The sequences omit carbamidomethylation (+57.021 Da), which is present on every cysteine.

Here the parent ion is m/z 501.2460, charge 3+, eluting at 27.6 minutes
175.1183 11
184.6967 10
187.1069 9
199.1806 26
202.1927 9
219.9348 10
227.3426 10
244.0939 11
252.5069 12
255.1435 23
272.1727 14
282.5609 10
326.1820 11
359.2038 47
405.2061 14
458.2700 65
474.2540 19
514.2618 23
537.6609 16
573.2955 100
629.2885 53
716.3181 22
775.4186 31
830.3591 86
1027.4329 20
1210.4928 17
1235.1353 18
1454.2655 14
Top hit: RDELDSNVDVSPR (confidence 0.99)
Elemental formula: C60H100N20O25
Monoisotopic mass: 1500.7168 Da
Precursor error: -0.5 ppm
Intensity explained: 66%
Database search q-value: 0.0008
Measured neutral mass: 1500.716 Da
Residues the ladder does not order: R1-L4
Interpreted peaks:
ion	m/z
y5	573.2955
b7	830.3591
y4	458.2700
b5	629.2885
y3	359.2038
b4	514.2618
y2-NH3	255.1435
b6	716.3181
b9-NH3	1027.4329
y2	272.1727
y1	175.1183
VS internal	187.1069

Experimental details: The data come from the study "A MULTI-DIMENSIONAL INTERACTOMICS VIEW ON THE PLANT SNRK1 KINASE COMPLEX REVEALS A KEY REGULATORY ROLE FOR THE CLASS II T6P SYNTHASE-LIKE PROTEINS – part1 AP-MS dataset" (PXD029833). The sample is from Arabidopsis thaliana. Protease for the digest: trypsin.